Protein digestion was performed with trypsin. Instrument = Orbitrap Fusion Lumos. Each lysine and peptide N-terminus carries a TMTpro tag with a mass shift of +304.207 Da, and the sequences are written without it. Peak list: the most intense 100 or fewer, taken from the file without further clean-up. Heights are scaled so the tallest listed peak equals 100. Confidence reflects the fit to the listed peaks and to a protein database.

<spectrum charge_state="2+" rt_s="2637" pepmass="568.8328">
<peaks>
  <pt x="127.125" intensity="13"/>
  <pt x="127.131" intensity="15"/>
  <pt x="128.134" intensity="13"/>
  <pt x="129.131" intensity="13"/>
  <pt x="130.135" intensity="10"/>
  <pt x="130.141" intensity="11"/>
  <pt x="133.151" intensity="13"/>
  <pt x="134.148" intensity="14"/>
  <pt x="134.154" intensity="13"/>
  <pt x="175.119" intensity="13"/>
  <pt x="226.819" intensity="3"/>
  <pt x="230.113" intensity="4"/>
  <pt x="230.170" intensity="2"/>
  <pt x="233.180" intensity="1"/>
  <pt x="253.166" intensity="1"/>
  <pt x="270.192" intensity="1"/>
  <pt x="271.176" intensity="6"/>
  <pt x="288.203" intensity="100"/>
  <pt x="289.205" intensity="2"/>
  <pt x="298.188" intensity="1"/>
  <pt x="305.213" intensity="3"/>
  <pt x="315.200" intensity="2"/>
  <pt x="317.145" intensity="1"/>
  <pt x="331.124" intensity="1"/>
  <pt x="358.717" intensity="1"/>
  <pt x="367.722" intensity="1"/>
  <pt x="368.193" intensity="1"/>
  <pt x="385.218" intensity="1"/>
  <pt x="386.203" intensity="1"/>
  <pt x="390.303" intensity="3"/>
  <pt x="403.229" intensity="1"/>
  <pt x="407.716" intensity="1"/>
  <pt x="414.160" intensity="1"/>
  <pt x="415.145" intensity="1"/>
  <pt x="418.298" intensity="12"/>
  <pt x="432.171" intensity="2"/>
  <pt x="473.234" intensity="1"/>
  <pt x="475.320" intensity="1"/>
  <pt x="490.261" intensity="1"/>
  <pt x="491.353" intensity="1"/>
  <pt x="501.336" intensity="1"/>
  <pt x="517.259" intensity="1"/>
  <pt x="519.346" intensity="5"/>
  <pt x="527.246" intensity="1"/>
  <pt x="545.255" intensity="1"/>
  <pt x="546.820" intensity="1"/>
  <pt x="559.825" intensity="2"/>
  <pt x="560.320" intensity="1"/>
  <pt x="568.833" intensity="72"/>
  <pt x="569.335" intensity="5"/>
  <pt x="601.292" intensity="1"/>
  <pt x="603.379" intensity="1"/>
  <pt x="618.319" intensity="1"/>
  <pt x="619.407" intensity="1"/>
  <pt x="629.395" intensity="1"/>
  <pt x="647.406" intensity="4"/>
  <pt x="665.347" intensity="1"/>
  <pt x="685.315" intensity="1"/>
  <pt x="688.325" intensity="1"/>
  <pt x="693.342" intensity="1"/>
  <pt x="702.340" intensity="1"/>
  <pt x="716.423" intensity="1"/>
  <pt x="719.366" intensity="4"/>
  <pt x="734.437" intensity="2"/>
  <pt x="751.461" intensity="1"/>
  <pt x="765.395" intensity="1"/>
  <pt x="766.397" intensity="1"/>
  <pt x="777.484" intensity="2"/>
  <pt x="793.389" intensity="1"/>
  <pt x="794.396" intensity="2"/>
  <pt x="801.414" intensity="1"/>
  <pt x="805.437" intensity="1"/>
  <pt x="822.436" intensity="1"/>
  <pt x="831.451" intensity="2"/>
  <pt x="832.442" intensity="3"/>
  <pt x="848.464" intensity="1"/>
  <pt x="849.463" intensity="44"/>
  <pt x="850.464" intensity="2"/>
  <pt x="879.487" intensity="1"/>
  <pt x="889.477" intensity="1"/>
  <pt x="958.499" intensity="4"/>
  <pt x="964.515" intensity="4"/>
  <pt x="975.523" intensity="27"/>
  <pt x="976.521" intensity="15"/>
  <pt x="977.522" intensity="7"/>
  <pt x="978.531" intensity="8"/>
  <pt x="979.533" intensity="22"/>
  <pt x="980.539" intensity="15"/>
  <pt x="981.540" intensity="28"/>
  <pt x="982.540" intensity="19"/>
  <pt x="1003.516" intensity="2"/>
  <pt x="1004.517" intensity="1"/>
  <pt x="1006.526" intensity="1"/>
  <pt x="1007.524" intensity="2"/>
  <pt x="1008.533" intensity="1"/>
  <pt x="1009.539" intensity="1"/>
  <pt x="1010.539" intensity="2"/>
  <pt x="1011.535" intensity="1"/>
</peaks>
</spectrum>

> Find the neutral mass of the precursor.
Evaluating 2 × (m/z − 1.00728) gives 1135.651 Da.

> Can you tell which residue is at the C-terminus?
R, arginine.

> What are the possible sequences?
- LTQSDIR [very high]

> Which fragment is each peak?
288.203 -> y2 | 568.833 -> precursor^2+ | 849.463 -> b5 | 127.131 -> tag reporter | 134.148 -> tag reporter | 129.131 -> tag reporter | 133.151 -> tag reporter | 134.154 -> tag reporter | 128.134 -> tag reporter | 127.125 -> tag reporter | 175.119 -> y1 | 418.298 -> b1 | 130.141 -> tag reporter | 130.135 -> tag reporter | 271.176 -> y2-17 | 519.346 -> b2 | 569.335 -> precursor^2+ 13C | 647.406 -> b3 | 719.366 -> y6 | 230.113 -> internal TQ | 390.303 -> a1 | 305.213 -> tag ion | 832.442 -> b5-17 | 734.437 -> b4 | 289.205 -> y2 13C | 850.464 -> b5 13C | 831.451 -> b5-18 | 559.825 -> precursor-18^2+ | 432.171 -> internal TQSD | 403.229 -> y3 | 618.319 -> y5 | 270.192 -> y2-18 | 501.336 -> b2-18 | 386.203 -> y3-17 | 385.218 -> y3-18 | 702.340 -> y6-17 | 490.261 -> y4 | 629.395 -> b3-18 | 601.292 -> y5-17 | 317.145 -> internal TQS | 473.234 -> y4-17 | 331.124 -> internal QSD | 560.320 -> precursor-17^2+ | 491.353 -> a2 | 619.407 -> a3 | 716.423 -> b4-18

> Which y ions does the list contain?
y1, y2, y3, y4, y5 and y6.

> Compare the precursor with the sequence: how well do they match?
Using the theoretical m/z of 568.8334, one obtains an error of -1.0 ppm.

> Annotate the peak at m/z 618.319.
m/z 618.319 = y5; the last 5 residues (QSDIR), charge 1+.

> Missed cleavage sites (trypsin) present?
The peptide contains none.